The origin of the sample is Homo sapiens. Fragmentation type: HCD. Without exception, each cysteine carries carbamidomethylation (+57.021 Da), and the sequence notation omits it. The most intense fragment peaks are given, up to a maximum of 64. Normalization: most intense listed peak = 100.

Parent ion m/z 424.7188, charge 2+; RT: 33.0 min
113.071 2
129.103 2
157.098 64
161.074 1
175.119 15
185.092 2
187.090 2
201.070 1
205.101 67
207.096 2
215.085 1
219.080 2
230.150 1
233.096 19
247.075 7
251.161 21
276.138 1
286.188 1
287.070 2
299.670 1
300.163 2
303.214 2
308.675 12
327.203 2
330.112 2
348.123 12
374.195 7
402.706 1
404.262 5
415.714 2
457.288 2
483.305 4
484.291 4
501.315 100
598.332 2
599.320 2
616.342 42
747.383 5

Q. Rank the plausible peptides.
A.
1. TMDPTKR (99%)

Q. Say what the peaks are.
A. 501.32 y4, 205.10 a2, 616.34 y5, 251.16 y4^2, 233.10 b2, 175.12 y1, 308.68 y5^2, 348.12 b3, 247.08 internal-MD, 374.20 y6^2, 404.26 y3, 747.38 y6, 484.29 y4-NH3, 483.31 y4-H2O, 599.32 y5-NH3, 303.21 y2, 598.33 y5-H2O, 330.11 b3-H2O, 415.71 parent-H2O^2, 219.08 internal-MD-CO, 300.16 y5-NH3^2, 327.20 internal-PTK, 215.09 b2-H2O, 286.19 y2-NH3, 299.67 y5-H2O^2, 230.15 internal-TK